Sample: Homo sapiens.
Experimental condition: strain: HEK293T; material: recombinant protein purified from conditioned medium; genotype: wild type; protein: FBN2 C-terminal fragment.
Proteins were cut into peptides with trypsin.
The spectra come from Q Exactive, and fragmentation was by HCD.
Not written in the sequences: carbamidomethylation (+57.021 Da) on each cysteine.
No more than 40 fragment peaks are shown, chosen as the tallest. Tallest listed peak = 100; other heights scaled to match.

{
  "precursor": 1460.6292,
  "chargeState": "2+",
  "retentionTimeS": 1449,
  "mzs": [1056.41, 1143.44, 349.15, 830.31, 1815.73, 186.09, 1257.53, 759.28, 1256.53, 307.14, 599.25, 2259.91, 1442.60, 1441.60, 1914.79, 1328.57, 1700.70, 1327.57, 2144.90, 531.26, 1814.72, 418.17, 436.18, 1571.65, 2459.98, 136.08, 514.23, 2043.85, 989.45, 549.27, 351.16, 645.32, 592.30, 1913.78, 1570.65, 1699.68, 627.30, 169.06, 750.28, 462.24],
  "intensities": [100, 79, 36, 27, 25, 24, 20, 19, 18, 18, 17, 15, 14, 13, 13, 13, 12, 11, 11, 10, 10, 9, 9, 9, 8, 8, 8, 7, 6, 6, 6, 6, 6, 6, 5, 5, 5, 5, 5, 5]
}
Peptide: GQYLSLDTEVDEENALSPEACYECK
Certainty: confident
Mods: only the fixed ones | Elemental formula: C122H186N30O49S2 | Calculated mass: 2919.2426 Da | Mass error: +0.4 ppm | From protein: Fibrillin-2 (FBN2, P35556) | Organism: Homo sapiens | Observed mass: 2919.244 Da
Identified fragments: 307.14 y(2)+ +CK, 436.18 y(3)+ +E, 599.25 y(4)+ +Y, 759.28 y(5)+ +C, 830.31 y(6)+ +A, 1056.41 y(8)+ +PE, 1143.44 y(9)+ +S, 1256.53 y(10)+ +L, 1327.57 y(11)+ +A, 1441.60 y(12)+ +N, 1570.65 y(13)+ +E, 1699.68 y(14)+ +E, 1814.72 y(15)+ +D, 1913.78 y(16)+ +V, 186.09 b(2)+ +GQ, 349.15 b(3)+ +Y, 462.24 b(4)+ +L, 549.27 b(5)+ +S, 418.17 y(3)-H2O+, 169.06 b(2)-NH3+, 531.26 b(5)-H2O+, 645.32 b(6)-NH3+, 989.45 b(9)-H2O+, 136.08 Y immonium, 1257.53 y(10)+ M+1, 1328.57 y(11)+ M+1, 1442.60 y(12)+ M+1, 1571.65 y(13)+ M+1